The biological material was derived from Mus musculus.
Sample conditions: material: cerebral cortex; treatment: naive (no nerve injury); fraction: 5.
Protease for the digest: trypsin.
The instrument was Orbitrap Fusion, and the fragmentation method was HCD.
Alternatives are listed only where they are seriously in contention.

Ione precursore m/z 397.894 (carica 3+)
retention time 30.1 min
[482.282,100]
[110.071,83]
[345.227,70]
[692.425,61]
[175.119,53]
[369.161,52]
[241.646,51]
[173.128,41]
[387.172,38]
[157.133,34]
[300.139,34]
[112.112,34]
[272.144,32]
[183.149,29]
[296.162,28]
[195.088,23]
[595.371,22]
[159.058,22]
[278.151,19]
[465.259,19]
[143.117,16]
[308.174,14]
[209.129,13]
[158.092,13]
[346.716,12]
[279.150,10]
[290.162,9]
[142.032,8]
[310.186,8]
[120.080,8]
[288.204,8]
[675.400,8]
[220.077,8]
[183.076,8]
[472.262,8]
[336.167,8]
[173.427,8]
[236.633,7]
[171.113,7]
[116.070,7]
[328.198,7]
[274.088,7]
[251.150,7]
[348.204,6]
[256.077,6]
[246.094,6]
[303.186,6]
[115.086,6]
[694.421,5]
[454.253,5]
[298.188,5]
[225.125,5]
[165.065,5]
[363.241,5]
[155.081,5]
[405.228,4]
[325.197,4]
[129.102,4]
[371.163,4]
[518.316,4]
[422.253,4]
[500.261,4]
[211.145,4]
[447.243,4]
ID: (+26.02)-LC(+57.02)SIPIHGIR
Conf.: 90%
Calculated monoisotopic mass: 1190.6594 Da
Matched intensity: 71%
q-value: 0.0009
Protein: Inositol monophosphatase 1 (Impa1, O55023)
Organism: Mus musculus
Neutral mass: 1190.660 Da
Fragment annotation: 482.282 = y4; 110.071 = immonium H; 345.227 = y3; 692.425 = y6; 175.119 = y1; 369.161 = b3-H2O; 241.646 = y4^2+; 387.172 = b3; 300.139 = b2; 112.112 = a1; 272.144 = a2; 183.149 = int IP-CO; 195.088 = int HG; 595.371 = y5; 465.259 = y4-NH3; 143.117 = int GI-CO; 308.174 = int IHG; 158.092 = y1-NH3; 346.716 = y6^2+; 288.204 = y2; 675.400 = y6-NH3; 472.262 = a4; 171.113 = int GI; 328.198 = y3-NH3; 251.150 = int IH; 348.204 = int PIH; 298.188 = y5^2+; 405.228 = int PIHG; 500.261 = b4; 211.145 = int IP